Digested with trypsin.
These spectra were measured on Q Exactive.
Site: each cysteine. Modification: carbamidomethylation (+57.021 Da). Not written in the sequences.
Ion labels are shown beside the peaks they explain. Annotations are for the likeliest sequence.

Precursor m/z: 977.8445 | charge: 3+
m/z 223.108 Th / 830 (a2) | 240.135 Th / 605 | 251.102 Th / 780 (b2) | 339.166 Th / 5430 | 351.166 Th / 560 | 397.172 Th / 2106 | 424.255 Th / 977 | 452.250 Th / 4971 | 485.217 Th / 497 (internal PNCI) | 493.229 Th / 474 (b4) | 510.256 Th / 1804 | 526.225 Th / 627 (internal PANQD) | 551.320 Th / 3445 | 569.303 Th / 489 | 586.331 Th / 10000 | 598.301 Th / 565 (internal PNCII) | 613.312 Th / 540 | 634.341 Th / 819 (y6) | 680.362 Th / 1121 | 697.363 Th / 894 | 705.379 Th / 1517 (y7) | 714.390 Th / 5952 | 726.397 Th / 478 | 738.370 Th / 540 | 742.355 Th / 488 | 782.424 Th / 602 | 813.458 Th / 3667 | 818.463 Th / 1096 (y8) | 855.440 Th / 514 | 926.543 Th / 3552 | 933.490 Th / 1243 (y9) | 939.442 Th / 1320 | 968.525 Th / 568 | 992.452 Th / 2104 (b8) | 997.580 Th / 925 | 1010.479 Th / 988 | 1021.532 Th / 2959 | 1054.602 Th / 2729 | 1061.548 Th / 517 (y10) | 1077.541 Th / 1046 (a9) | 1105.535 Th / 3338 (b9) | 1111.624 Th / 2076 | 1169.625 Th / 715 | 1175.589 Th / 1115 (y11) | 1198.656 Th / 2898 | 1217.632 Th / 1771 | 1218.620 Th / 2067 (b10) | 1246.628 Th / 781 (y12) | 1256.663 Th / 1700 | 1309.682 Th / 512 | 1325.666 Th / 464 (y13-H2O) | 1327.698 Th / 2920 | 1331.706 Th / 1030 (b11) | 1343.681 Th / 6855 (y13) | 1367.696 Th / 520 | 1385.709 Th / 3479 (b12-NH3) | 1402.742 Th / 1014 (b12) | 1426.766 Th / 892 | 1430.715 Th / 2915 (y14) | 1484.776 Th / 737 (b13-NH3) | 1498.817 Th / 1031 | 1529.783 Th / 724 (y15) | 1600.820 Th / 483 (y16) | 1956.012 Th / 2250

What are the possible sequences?
SYIEKPNCIILAVSPANQDIATSDAIK [0.99]

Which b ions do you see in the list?
b2, b4, b8, b9, b10, b11 and b12.

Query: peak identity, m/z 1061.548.
m/z 1061.548 is identified as y10, representing the last 10 residues (QDIATSDAIK), charge 1+.